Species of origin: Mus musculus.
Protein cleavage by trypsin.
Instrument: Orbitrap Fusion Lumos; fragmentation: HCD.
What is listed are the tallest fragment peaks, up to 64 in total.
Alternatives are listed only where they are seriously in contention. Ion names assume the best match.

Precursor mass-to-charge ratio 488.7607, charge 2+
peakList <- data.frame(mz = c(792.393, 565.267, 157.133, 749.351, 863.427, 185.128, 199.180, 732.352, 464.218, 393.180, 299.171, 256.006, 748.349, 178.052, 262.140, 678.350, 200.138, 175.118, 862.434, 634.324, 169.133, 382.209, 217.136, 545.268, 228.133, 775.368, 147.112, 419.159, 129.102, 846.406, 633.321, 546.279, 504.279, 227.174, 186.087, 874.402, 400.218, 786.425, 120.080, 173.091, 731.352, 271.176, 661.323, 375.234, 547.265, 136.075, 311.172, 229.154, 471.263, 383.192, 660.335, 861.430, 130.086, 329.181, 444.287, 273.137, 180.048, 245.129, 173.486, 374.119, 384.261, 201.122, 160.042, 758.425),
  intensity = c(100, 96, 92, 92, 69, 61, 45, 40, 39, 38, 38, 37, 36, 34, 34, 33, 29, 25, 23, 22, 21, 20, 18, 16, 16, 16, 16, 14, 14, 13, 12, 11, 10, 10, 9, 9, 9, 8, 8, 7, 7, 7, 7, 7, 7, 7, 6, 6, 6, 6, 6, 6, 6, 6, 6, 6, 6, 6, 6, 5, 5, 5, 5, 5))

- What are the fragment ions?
  129.102 (y1-H2O), 130.086 (y1-NH3), 147.112 (y1), 157.133 (a2), 173.091 (int TA), 185.128 (b2), 186.087 (int AN), 200.138 (int NI-CO), 228.133 (int NI), 262.140 (y2), 271.176 (a3), 299.171 (b3), 311.172 (int NIT-H2O), 329.181 (int NIT), 393.180 (y3), 400.218 (int ANIT), 419.159 (int TAMD), 464.218 (y4), 565.267 (y5), 660.335 (y6-H2O), 661.323 (y6-NH3), 678.350 (y6), 775.368 (y7-NH3), 792.393 (y7), 846.406 (y8-NH3), 863.427 (y8)

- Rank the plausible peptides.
  LANITAMDK [almost certain]

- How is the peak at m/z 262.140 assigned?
  The peak at m/z 262.140 is y2: the last 2 residues (DK), charge 1+.

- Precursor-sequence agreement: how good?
  Against the calculated m/z of 488.7602, the error is +1.0 ppm.

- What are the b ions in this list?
  b2 and b3.

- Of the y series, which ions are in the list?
  y1, y2, y3, y4, y5, y6, y7 and y8.